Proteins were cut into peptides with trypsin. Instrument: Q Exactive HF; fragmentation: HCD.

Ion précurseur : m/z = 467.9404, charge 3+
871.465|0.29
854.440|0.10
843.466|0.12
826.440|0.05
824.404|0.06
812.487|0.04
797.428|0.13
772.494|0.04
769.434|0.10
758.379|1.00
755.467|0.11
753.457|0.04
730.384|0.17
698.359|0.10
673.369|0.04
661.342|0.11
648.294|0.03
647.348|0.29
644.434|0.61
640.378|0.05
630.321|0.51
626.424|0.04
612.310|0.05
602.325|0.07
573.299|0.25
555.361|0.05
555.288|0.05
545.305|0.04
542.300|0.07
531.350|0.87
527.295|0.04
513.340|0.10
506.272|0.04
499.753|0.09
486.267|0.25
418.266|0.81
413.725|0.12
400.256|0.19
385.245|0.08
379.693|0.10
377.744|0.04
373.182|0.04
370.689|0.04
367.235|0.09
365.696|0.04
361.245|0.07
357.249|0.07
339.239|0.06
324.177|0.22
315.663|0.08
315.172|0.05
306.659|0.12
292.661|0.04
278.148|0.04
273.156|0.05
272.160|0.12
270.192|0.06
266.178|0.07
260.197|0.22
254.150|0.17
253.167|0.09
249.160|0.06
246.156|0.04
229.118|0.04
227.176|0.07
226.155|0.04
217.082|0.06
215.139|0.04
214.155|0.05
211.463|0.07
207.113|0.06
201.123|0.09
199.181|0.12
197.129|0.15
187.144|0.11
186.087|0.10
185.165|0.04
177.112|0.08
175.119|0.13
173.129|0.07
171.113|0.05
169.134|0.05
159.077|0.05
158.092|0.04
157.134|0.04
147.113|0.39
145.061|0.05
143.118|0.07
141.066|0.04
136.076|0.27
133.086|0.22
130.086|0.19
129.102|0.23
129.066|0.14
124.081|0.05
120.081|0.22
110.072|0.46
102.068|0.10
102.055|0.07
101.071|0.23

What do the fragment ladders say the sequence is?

The precursor has m/z 467.9404 and charge 3+, which gives a neutral mass of 1400.799 Da.

y ladder as read from the C-terminus, with water plus a proton (19.018) as the base:
y1 147.113: +128.095 = K
y2 260.197: +113.084 = L/I
y3 361.245: +101.048 = T
y4 418.266: +57.021 = G
y5 531.350: +113.084 = L/I
y6 644.434: +113.084 = L/I
y7 772.494: +128.060 = Q
What remains between the final y ion and the whole peptide (MH+)? 629.31 = an unassigned stretch

Series: b; read from: N-terminus; start: a proton (1.007):
b2 270.192: +269.185 = a gap that may be L/I + R (this step gives no order)
b4 486.267: +216.075 = a gap that may be D + T, or E + S (this step gives no order)
b5 573.299: +87.032 = S
b6 630.321: +57.022 = G
b7 758.379: +128.058 = Q
b8 871.465: +113.086 = L/I

These singly charged ions give only part of the sequence: [269.185][216.075]SGQLLGTLK. L stands for leucine or isoleucine, which have the same mass.

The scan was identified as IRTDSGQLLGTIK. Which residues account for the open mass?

The gap of 269.185 is IR, calculated 269.185.
The gap of 216.075 is TD, calculated 216.075.
The peptide's calculated mass is 1400.799 Da.

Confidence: confident
Fragment matches: 147.11 = y1; 260.20 = y2; 361.25 = y3; 418.27 = y4; 531.35 = y5; 266.18 = y5^2; 644.43 = y6; 772.49 = y7; 270.19 = b2; 486.27 = b4; 573.30 = b5; 630.32 = b6; 315.66 = b6^2; 758.38 = b7; 379.69 = b7^2; 871.47 = b8; 129.10 = y1-18; 130.09 = y1-17; 400.26 = y4-18; 201.12 = y4-17^2; 513.34 = y5-18; 626.42 = y6-18; 755.47 = y7-17; 377.74 = y7-18^2; 812.49 = y8-17; 253.17 = b2-17; 555.29 = b5-18; 278.15 = b5-18^2; 612.31 = b6-18; 306.66 = b6-18^2; 370.69 = b7-18^2; 854.44 = b8-17; 545.31 = a5; 602.33 = a6; 730.38 = a7; 843.47 = a8; 141.07 = int(GT-18); 143.12 = int(LG-28); 145.06 = int(SG); 158.09 = int(GQ-28); 159.08 = int(GT); 171.11 = int(LG); 186.09 = int(GQ); 187.14 = int(TI-28); 197.13 = int(TI-18); 199.18 = int(LL-28); 215.14 = int(TI); 217.08 = int(TD); 227.18 = int(LL); 254.15 = int(LGT-18); 272.16 = int(LGT); 373.18 = int(RTD); 385.25 = int(LLGT); 101.07 = immonium Q